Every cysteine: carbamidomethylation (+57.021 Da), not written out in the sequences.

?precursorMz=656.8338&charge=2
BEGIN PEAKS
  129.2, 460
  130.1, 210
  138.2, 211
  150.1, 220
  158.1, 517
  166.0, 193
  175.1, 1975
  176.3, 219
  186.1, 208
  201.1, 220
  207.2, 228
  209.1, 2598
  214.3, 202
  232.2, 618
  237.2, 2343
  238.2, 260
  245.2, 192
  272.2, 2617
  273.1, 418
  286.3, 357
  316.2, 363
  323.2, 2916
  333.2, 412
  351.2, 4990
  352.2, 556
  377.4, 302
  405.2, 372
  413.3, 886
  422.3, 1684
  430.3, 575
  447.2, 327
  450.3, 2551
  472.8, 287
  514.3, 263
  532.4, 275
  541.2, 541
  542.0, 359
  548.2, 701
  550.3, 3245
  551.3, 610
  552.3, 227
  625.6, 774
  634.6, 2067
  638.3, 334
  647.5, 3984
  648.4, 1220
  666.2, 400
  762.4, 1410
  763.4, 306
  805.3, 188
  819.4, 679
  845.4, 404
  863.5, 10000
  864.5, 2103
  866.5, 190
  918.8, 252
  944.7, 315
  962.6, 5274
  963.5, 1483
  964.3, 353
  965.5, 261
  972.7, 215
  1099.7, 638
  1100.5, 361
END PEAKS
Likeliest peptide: GGVHVTDVTNASR (confident)
Elemental formula: C53H89N19O20
Mass error: -0.1 ppm
Cleavages seen: 8 of 12
From protein: Glycerol kinase (glpK, I7GG85)
Position in protein: 194-206
Taxon: Mycolicibacterium smegmatis
Fragment ions:
158.1 → y1-NH3
175.1 → y1
186.1 → a3
214.3 → b3
245.2 → y2-NH3
316.2 → y3-NH3
323.2 → a4
351.2 → b4
352.2 → b4 iso1
422.3 → a5
430.3 → y4-NH3
447.2 → y4
450.3 → b5
548.2 → y5
550.3 → y10 2+
551.3 → b6
552.3 → b6 iso1
638.3 → a7
647.5 → y6
762.4 → y7
763.4 → y7 iso1
845.4 → y8-H2O
863.5 → y8
864.5 → y8 iso1
866.5 → b9
962.6 → y9
1099.7 → y10
1100.5 → y10 iso1

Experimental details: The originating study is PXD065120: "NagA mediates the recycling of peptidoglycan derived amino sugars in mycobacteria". The specimen is from Mycolicibacterium smegmatis. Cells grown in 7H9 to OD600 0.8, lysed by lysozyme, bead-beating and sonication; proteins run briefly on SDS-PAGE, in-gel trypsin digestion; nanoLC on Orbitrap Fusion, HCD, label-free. Sample conditions: material: whole cells; medium: Middlebrook 7H9; time: mid-exponential phase (OD600 0.8); genotype: wild type. The proteins had been digested by trypsin. Recorded on Orbitrap Fusion. Fragments were measured at unit resolution, so match them within 0.5 m/z.